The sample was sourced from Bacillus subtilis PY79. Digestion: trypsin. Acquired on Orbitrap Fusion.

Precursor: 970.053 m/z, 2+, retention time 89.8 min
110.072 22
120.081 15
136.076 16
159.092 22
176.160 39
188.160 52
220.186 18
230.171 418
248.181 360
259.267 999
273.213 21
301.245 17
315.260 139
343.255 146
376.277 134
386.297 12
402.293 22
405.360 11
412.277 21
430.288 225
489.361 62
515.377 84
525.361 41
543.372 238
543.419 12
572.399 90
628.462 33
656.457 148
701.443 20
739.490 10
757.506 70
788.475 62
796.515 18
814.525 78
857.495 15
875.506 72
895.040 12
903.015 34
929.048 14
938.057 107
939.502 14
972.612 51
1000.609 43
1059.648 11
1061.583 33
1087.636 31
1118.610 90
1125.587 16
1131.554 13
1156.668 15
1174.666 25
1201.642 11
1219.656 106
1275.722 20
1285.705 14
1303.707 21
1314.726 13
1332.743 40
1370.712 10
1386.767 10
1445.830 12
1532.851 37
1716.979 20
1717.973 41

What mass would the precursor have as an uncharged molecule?
From (m/z − 1.00728) × 2 we get 1938.091 Da.

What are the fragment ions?
y1 +K[+229.1629] at 376.277, y2 +L at 489.361, y6 at 939.502, y7 +W at 1125.587, b1 +[+229.1629]-I at 343.255, b2 +S at 430.288, b3 +L at 543.372, b4 +I at 656.457, b5 +T at 757.506, b6 +G at 814.525, b7 +W at 1000.609, b8 +S at 1087.636, b9 +S at 1174.666, b10 +E at 1303.707, y3-CH4SO at 572.399, y4-CH4SO at 701.443, y5-CH4SO at 788.475, y6-CH4SO at 875.506, y7-CH4SO at 1061.583, y8-CH4SO at 1118.610, y9-CH4SO at 1219.656, y10-CH4SO at 1332.743, y11-CH4SO at 1445.830, y12-CH4SO at 1532.851, b2-H2O at 412.277, b3-H2O at 525.361, b5-H2O at 739.490, b6-H2O at 796.515, b9-H2O at 1156.668, b10-H2O at 1285.705, a1 at 315.260, a2 at 402.293, a3 at 515.377, a4 at 628.462, a7 at 972.612, a8 at 1059.648, a10 at 1275.722, parent-CH4SO++ at 938.057, imm(W) at 159.092, cleaved tag at 230.171

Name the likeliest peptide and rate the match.
#1 [+229.1629]-ISLITGWSSEM[+15.9949]LK[+229.1629] (99%)

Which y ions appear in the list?
y1, y2, y6 and y7.

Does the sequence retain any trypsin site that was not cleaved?
The peptide contains none.

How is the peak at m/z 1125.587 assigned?
m/z 1125.587 represents y7, namely the last 7 residues (WSSEMLK), charge 1+.

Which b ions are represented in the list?
b1, b2, b3, b4, b5, b6, b7, b8, b9 and b10.